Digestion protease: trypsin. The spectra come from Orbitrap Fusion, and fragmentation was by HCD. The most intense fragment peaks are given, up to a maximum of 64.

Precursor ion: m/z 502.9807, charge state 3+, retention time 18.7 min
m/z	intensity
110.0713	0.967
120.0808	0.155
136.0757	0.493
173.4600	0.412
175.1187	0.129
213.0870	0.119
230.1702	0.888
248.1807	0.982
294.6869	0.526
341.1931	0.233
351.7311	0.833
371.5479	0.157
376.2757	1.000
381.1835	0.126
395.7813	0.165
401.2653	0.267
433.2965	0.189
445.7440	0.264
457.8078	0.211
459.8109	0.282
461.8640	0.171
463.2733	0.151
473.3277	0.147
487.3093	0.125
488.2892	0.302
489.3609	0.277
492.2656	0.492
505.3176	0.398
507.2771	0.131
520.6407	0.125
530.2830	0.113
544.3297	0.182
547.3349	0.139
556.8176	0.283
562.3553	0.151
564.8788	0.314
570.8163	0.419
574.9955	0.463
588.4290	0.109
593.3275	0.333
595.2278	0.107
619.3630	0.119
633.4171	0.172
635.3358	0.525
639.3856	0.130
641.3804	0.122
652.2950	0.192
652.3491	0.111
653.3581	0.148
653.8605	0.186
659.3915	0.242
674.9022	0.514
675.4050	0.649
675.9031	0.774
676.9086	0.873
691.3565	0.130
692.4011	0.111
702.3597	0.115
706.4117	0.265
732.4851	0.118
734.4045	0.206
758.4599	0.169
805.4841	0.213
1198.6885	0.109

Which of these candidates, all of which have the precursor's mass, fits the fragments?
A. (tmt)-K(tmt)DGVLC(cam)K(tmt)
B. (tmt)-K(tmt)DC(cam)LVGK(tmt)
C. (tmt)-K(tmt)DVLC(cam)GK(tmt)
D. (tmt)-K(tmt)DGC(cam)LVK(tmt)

(tmt)-K(tmt)DVLC(cam)GK(tmt) (C). The number of matched b and y ions is 3 for A, 5 for B, 8 for C and 4 for D.

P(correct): 98%
Peak annotations:
y1+: 376.2757
cleaved tag: 230.1702
b2++: 351.7311
y3+: 593.3275
b3++: 401.2653
y4+: 706.4117
y5+: 805.4841
b4++: 457.8078
y2+: 433.2965